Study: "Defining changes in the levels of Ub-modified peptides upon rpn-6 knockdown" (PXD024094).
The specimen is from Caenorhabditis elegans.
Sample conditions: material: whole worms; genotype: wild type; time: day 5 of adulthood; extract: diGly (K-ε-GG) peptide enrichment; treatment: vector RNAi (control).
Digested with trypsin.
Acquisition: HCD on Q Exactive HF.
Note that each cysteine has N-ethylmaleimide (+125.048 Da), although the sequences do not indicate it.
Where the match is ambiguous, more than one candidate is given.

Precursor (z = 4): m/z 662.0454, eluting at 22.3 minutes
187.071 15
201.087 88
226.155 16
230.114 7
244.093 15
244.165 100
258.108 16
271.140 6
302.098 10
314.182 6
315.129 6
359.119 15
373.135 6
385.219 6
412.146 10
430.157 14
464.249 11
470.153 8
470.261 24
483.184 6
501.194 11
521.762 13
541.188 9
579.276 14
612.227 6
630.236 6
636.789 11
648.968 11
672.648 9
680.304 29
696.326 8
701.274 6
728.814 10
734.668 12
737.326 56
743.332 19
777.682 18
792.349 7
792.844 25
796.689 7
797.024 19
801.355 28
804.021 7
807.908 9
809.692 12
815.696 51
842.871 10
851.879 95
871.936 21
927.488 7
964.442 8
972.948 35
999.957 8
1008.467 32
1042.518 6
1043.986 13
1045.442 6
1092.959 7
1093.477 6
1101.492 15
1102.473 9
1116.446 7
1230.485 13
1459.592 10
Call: AEGGEDAAK(gg)TQNSDDDATREPEPK [99%]
Modified residues: a diglycine remnant of ubiquitin on K9 | Formula: C104H165N33O48 | Precursor error: +1.5 ppm | Matched intensity: 82% | Source protein: Proteasomal ubiquitin receptor ADRM1 homolog (rpn-13, Q09289) | Location: 339-362 | Species: Caenorhabditis elegans | Precursor neutral mass: 2644.152 Da | Order not shown by the fragments: A1-E2, A17-E20, P21-E22, P23-K24
Matched peaks: 187.07 int EG; 201.09 b2; 226.16 y2-H2O; 230.11 a3; 244.09 int EGG; 244.17 y2; 258.11 b3; 302.10 int GED; 314.18 int AK(gg); 315.13 b4; 359.12 int GGED; 373.14 int EGGE; 385.22 int AAK(gg); 464.25 y8^2+; 470.26 y4; 521.76 y9^2+; 541.19 b6-H2O; 579.28 y10^2+; 612.23 b7-H2O; 630.24 b7; 636.79 y11^2+; 648.97 y16^3+; 672.65 y17^3+; 680.30 y12^2+; 696.33 y18^3+; 701.27 b8; 728.81 y13-NH3^2+; 734.67 y19^3+; 737.33 y13^2+; 777.68 y20^3+; 792.35 y14-H2O^2+; 792.84 y14-NH3^2+; 796.69 y21^3+; 801.36 y14^2+; 815.70 y22^3+; 842.87 y15-H2O^2+; 851.88 y15^2+; 927.49 y8; 964.44 y16-NH3^2+; 972.95 y16^2+; 999.96 y17-NH3^2+; 1008.47 y17^2+; 1042.52 y9; 1043.99 y18^2+; 1101.49 y19^2+